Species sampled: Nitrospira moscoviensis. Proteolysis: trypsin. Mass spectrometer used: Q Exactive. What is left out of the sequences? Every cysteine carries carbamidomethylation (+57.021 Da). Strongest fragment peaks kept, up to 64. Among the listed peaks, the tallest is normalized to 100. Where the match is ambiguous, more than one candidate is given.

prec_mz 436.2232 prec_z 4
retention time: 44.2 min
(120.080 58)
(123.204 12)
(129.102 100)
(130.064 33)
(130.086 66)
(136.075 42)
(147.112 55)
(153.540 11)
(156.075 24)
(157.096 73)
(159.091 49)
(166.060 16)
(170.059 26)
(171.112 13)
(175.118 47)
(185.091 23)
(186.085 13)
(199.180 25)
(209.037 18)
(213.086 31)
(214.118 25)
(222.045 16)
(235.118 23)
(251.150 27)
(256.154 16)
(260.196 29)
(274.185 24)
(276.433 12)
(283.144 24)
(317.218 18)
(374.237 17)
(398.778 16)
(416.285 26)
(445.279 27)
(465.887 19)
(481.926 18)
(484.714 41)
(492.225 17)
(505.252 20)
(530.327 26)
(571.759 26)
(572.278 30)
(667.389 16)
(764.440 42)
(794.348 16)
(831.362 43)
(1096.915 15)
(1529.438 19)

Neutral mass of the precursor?
1740.864 Da; that is (m/z − 1.00728) times 4.

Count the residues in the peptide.
The peptide is 16 residues long.

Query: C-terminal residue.
K, that is, lysine.

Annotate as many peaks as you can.
129.102 y1-H2O, 130.086 y1-NH3, 147.112 y1, 157.096 a2, 159.091 imm. W, 185.091 b2, 260.196 y2, 317.218 y3, 416.285 y4, 505.252 int. PHNVG, 530.327 y5, 667.389 y6, 764.440 y7

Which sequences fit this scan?
SPDGGQHWLPHNVGLK - confident

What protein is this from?
BNR repeat protein (NITMOv2_0429, A0A0K2G7F3), residues 103 to 118.

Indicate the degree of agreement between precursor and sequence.
m/z calculated: 436.2247. Resulting error: -3.4 ppm.